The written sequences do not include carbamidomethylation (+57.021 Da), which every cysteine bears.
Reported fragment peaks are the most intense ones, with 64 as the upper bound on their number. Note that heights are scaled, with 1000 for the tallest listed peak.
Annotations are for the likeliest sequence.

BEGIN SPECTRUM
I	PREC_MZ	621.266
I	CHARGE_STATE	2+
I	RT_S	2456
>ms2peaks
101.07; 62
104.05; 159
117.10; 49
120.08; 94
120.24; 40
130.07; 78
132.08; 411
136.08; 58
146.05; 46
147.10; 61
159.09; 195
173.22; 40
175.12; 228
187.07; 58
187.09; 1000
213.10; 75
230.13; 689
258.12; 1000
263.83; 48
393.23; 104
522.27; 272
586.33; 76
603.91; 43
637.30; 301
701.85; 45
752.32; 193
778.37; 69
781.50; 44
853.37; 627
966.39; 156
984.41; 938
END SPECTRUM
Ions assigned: {"175.12": "y1", "393.23": "y3", "522.27": "y4", "637.30": "y5", "752.32": "y6", "853.37": "y7", "984.41": "y8", "258.12": "b2", "966.39": "y8-H2O", "230.13": "a2", "104.05": "imm. M", "120.08": "imm. F", "159.09": "imm. W"}
Candidate: AWMTDDEFAR, 0.99
Modifications: none | Theoretical neutral mass: 1240.5183 Da | From protein: Linoleate 9S-lipoxygenase 2 (LOX1.1, P29250) | Position in protein: 356-365 | Protein's organism: Oryza sativa | Measured neutral mass: 1240.517 Da

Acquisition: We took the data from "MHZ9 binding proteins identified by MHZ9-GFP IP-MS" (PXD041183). Biological source: Oryza sativa. Conditions of this sample: material: etiolated seedlings; treatment: ethylene; dose: 10 μL/L; time: 8 h ethylene, 2-day-old seedlings; extract: GFP-Trap immunoprecipitation. The protein sample was treated with trypsin for digestion. Note that the instrument was Q Exactive.